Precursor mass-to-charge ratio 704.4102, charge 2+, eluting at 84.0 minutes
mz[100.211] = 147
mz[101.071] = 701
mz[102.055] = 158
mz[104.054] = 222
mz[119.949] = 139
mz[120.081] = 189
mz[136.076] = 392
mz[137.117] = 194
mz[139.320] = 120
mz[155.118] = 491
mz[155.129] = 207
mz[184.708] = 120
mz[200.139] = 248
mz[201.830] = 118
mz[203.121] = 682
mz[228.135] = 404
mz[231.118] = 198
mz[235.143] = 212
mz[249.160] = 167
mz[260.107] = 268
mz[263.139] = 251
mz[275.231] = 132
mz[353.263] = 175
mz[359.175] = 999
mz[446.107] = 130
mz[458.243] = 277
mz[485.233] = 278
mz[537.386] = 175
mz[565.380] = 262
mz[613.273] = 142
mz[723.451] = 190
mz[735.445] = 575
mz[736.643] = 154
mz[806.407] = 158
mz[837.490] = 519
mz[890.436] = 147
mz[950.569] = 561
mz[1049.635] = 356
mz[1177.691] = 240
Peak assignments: y1+ at 155.129, y3+ at 353.263, y5+ at 537.386, y7+ at 723.451, y8+ at 837.490, y9+ at 950.569, y10+ at 1049.635, y11+ at 1177.691, b2+ at 231.118, b3+ at 359.175, b4+ at 458.243, y1-H2O+ at 137.117, a2+ at 203.121, int(QV-CO) at 200.139, int(QV) at 228.135, int(MQ) at 260.107, imm. Q at 101.071, imm. M at 104.054
Proposed peptides: {"VMQVLNADAIVVK[Label:13C(6)15N(2)]": "almost certain"}
Calculated mass: 1406.8047 Da; Matched intensity: 60%; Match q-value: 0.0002

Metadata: This one is from Homo sapiens. Quantitative proteomic characterization of stomach (gastric) cancer cell lines using a SILAC-labelled reference proteome as an internal standard. Several gastric cancer cell lines (SNU-1, SNU-5, SNU-16, MKN-45, MKN-74) were analysed with replicates and peptide fractionation. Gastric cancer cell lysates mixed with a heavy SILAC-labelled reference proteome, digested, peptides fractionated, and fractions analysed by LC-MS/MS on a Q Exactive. The sample: strain: SNU-1; material: cells; health: stomach cancer; fraction: fraction 7. Peptides were generated by digestion with trypsin. The peptide ions were fragmented by HCD; the mass spectrometer was Q Exactive.